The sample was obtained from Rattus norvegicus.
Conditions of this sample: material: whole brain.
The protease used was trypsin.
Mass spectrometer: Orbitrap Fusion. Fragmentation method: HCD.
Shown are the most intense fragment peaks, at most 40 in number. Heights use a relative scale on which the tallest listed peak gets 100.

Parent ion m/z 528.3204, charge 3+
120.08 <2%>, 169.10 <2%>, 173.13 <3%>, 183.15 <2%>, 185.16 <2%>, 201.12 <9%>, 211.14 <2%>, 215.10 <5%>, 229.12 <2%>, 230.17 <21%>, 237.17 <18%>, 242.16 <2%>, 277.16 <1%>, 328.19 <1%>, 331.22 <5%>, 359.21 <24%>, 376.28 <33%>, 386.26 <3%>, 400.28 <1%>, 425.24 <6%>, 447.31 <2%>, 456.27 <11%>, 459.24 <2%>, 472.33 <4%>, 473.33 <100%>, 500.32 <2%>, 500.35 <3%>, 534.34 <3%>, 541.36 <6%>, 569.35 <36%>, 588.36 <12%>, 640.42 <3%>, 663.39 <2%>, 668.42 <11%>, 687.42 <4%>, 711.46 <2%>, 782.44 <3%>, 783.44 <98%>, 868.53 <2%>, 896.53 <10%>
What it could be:
#1 (+229.16)-EPLVDIVDPK(+229.16) - high
Mods: a TMT 6/10/11-plex tag on the N-terminus and a TMT 6/10/11-plex tag on K10
Monoisotopic mass: 1581.9384 Da
Mass error: +0.6 ppm
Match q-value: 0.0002
Order not fixed by the main ion series: none
Annotation:
m/z 183.15: internal PL-CO
m/z 201.12: internal DI-CO
m/z 211.14: internal PL
m/z 215.10: internal VD
m/z 229.12: internal DI
m/z 230.17: whole tag
m/z 237.17: y2++
m/z 328.19: internal LVD
m/z 331.22: a1+
m/z 359.21: b1+
m/z 376.28: y1+
m/z 425.24: internal PLVD
m/z 456.27: b2+
m/z 473.33: y2+
m/z 541.36: a3+
m/z 569.35: b3+
m/z 588.36: y3+
m/z 640.42: a4+
m/z 668.42: b4+
m/z 687.42: y4+
m/z 783.44: b5+
m/z 868.53: a6+
m/z 896.53: b6+